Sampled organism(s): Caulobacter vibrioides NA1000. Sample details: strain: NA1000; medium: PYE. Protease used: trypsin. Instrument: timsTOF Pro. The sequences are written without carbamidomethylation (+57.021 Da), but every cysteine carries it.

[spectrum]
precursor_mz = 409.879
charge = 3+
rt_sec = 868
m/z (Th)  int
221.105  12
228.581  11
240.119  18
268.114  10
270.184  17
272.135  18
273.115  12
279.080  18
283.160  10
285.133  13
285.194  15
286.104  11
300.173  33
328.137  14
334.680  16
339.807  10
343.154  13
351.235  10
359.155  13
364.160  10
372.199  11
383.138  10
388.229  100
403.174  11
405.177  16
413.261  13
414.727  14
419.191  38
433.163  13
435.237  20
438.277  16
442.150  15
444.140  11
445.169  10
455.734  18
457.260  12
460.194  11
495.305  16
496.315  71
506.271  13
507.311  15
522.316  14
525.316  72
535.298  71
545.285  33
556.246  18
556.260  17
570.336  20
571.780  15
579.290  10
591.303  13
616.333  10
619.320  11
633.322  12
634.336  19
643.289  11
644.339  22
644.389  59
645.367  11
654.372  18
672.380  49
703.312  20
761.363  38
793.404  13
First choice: ARPLSFHEDR
Confidence: 0.90
Formula: C53H82N18O16 | Monoisotopic mass: 1226.6156 Da | Intensity explained: 26% | Protein: Uronate isomerase (uxaC, B8H5V4) | Position in protein: 2-11 | Protein's organism: Caulobacter vibrioides | Observed mass: 1226.615 Da
Matched peaks: b5 = 525.316, a6 = 644.389, b6 = 672.380, y3 = 419.191, y5 = 703.312, b6-H2O = 654.372, y4 = 556.246, y2-H2O = 272.135, b4 = 438.277, b5-H2O = 507.311, y5-H2O²⁺ = 343.154, y2-NH3 = 273.115